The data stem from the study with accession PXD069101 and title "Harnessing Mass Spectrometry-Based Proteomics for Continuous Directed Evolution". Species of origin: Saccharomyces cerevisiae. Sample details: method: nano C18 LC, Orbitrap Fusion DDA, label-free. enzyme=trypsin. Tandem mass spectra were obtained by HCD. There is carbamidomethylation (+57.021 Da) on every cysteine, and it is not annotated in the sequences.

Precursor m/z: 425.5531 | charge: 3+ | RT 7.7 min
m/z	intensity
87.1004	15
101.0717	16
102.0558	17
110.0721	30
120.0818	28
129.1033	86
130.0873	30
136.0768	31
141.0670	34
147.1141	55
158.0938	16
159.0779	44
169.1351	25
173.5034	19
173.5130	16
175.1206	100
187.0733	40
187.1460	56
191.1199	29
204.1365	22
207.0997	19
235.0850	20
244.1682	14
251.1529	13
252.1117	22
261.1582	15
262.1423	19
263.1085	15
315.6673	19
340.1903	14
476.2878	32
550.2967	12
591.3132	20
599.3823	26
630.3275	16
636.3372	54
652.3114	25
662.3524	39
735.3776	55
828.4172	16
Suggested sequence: none found
Observed mass: 1273.637 Da